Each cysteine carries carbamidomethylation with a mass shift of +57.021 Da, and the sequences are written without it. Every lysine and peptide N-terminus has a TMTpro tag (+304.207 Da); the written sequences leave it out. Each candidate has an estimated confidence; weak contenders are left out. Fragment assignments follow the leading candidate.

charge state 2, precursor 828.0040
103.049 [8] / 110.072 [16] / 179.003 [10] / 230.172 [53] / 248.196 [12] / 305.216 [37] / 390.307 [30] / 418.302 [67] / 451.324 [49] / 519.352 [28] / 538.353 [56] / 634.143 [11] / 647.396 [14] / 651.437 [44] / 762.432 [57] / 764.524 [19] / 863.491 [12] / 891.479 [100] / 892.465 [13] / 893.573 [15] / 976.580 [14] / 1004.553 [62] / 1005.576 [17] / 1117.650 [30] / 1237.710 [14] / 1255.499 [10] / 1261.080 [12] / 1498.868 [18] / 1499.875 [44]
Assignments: 891.48 b5, 418.30 b1, 1004.55 b6, 762.43 b4, 538.35 y2, 451.32 y1, 651.44 y3, 305.22 whole tag, 390.31 a1, 1117.65 b7, 519.35 b2, 764.52 y4, 893.57 y5, 647.40 b3, 1237.71 y8
Match: LTQDEIISK
Assignment confidence: 99%
Chemical formula: C61[13C]14H129N13[15N]4O23 | Calculated monoisotopic mass: 1653.9798 Da | Precursor mass error: +8.2 ppm | Cleavages seen: 8 of 8 | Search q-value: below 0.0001 | Species: Mus musculus | Precursor neutral mass: 1653.993 Da | Residues whose order the peaks leave open: none

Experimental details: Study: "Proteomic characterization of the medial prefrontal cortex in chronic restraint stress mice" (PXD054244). The material is from Mus musculus. Enzyme used for proteolysis: trypsin. The peptides were measured on Orbitrap Fusion Lumos.